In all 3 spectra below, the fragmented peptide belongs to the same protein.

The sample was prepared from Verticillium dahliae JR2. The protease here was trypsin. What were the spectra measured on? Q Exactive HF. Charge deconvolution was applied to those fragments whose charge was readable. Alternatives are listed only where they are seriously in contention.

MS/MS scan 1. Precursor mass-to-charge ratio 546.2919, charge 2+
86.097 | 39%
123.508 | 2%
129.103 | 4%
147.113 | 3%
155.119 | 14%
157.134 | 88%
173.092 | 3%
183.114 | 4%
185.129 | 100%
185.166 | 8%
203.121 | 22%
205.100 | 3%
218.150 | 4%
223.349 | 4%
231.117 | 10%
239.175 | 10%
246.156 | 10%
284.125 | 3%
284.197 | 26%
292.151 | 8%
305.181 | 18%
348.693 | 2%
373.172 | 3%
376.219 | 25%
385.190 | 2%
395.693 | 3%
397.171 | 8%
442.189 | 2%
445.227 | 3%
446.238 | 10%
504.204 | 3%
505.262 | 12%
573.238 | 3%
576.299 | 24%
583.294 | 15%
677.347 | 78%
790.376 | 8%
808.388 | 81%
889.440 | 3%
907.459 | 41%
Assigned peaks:
  147.113 y1 +K
  218.150 y2 +A
  305.181 y3 +S
  376.219 y4 +A
  505.262 y5 +E
  576.299 y6 +A
  677.347 y7 +T
  808.388 y8 +M
  907.459 y9 +V
  185.129 b2 +AL
  284.197 b3 +V
  129.103 y1-H2O
  790.376 y8-H2O
  395.693 y8-H2O^2
  889.440 y9-H2O
  445.227 y9-H2O^2
  157.134 a2
  173.092 int. TA
  203.121 int. VM-CO
  231.117 int. VM
  373.172 int. TAEA
  86.097 Imm-L/I
Candidate: ALVMTAEASAK
Conf.: confident
Lower-ranked matches: none

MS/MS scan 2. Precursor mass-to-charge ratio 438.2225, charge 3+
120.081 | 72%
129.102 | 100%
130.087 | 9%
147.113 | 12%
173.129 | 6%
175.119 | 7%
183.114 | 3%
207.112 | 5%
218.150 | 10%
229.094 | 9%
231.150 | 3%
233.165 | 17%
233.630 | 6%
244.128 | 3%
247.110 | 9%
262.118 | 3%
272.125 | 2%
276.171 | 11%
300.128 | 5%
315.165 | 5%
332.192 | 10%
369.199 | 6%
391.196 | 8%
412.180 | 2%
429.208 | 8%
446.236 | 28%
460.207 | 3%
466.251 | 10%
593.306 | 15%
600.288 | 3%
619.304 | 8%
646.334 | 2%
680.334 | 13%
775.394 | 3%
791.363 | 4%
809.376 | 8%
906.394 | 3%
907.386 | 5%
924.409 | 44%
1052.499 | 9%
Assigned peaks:
  147.113 y1 +K
  218.150 y2 +A
  332.192 y3 +N
  446.236 y4 +N
  593.306 y5 +F
  680.334 y6 +S
  809.376 y7 +E
  924.409 y8 +D
  1052.499 y9 +K
  600.288 y10^2 +F
  129.102 y1-H2O
  130.087 y1-NH3
  315.165 y3-NH3
  429.208 y4-NH3
  791.363 y7-H2O
  906.394 y8-H2O
  907.386 y8-NH3
  244.128 b4-NH3^2
  233.165 a2
  229.094 int. NN
  262.118 int. FN
  276.171 int. FK
  300.128 int. NNA
  391.196 int. FKD
  460.207 int. KDES
  120.081 Imm-F
Candidate: LFKDESFNNAK
Conf.: confident
Lower-ranked matches: none

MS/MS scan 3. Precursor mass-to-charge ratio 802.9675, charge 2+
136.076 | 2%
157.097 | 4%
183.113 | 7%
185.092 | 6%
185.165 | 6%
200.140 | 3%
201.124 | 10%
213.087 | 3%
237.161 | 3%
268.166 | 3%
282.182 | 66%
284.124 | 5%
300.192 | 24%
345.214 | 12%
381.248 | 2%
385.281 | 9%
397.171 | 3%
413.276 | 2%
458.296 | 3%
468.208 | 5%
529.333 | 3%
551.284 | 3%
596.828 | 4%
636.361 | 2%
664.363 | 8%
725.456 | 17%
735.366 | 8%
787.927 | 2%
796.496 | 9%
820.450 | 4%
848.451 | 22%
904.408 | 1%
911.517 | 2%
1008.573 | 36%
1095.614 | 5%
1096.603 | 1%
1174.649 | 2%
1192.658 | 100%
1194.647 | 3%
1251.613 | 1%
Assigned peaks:
  345.214 y3 +PTK
  458.296 y4 +L
  529.333 y5 +A
  725.456 y7 +PV
  796.496 y8 +A
  911.517 y9 +D
  1008.573 y10 +P
  1095.614 y11 +S
  1192.658 y12 +P
  596.828 y12^2
  201.124 b2 +LS
  300.192 b3 +V
  413.276 b4 +I
  1174.649 y12-H2O
  183.113 b2-H2O
  282.182 b3-H2O
  385.281 a4
  157.097 int. PS-CO
  185.092 int. PS
  213.087 int. PD
  268.166 int. APV
  284.124 int. PDA
  381.248 int. PVAL
  397.171 int. PSPD
  468.208 int. PSPDA
  551.284 int. PDAPVA
Candidate: LSVIPSPDAPVALPTK
Conf.: confident
Lower-ranked matches: none

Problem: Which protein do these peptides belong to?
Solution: Pyruvate decarboxylase (BJF96_g10023, A0A2J8D0J1).

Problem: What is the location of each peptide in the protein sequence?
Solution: LSVIPSPDAPVALPTK (350-365), LFKDESFNNAK (531-541), ALVMTAEASAK (558-568).

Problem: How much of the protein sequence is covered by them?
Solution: The covered part amounts to 38 of 574 residues (7%).